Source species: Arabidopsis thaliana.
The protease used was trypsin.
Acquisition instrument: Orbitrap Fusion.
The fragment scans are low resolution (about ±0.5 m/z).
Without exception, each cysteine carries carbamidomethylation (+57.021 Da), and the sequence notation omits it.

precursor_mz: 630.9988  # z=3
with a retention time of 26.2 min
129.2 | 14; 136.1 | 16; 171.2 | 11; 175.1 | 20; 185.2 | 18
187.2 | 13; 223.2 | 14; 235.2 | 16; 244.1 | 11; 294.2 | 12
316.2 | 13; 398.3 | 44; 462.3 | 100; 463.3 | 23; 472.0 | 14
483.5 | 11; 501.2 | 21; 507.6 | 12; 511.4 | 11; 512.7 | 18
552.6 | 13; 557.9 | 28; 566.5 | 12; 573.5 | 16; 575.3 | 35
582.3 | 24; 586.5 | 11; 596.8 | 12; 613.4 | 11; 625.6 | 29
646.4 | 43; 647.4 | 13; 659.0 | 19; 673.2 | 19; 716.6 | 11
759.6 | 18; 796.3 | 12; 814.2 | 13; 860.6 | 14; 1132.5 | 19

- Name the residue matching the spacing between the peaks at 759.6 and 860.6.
  Difference 101.0, in line with threonine (T) (residue mass 101.0).

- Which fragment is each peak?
  294.2: y2 +M(+15.99)K; 462.3: y4 +PA; 575.3: y5 +L; 646.4: y6 +A; 759.6: y7 +L; 860.6: y8 +T; 596.8: y12++; 501.2: b4; 1132.5: b11; 659.0: b13++ +LA; 557.9: b11-H2O++; 129.2: b2++ or y1-H2O; 463.3: y4 M+1

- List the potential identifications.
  {"KKEDPTSSSATLALPAM(+15.99)K": "99%"}